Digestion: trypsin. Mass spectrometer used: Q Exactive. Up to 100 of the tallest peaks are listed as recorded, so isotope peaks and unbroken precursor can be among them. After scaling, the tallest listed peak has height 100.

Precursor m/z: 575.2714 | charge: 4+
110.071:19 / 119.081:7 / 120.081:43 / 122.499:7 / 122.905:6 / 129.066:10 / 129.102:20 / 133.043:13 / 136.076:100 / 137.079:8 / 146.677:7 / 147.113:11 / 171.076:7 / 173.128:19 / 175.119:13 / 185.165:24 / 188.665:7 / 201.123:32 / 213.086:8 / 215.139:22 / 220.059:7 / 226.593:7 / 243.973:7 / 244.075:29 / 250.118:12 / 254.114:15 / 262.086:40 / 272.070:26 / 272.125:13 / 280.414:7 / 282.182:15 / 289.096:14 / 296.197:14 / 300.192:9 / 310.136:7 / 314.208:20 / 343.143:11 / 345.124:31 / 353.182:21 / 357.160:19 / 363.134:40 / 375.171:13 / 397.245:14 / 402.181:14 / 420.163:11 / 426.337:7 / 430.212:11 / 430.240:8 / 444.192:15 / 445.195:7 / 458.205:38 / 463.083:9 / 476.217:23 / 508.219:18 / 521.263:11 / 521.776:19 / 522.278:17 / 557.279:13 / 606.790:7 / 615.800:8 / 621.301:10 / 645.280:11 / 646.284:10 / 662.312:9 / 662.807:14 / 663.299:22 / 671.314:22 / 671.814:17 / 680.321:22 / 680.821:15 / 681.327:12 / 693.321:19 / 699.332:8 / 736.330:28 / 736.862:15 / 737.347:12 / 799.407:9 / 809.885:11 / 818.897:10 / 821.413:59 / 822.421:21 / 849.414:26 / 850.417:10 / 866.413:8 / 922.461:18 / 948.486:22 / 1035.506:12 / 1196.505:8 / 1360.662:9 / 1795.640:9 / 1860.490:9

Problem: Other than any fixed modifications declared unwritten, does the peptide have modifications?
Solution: Modified: yes (carbamidomethylation on C2).

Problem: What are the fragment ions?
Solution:
147.113 → y1
821.413 → y6
922.461 → y7
615.800 → y10(2+)
680.321 → y11(2+)
736.862 → y12(2+)
289.096 → b2
402.181 → b3
663.299 → b5
129.102 → y1-H2O
521.263 → y8-H2O(2+)
606.790 → y10-H2O(2+)
671.314 → y11-H2O(2+)
809.885 → y13-NH3(2+)
866.413 → y14-H2O(2+)
272.070 → b2-NH3
645.280 → b5-H2O
110.071 → imm H
120.081 → imm F
133.043 → imm C(cam)
136.076 → imm Y
137.079 → imm Y isotope
671.814 → y11-H2O(2+) isotope
680.821 → y11(2+) isotope
681.327 → y11(2+) 2nd isotope
822.421 → y6 isotope

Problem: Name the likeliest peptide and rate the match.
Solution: QC(cam)IFNYLENGHTPYREEK (very strong)

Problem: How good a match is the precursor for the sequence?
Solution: The deviation from the calculated m/z of 575.2707 is +1.3 ppm.

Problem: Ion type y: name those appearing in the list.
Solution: y1, y6, y7, y10, y11 and y12.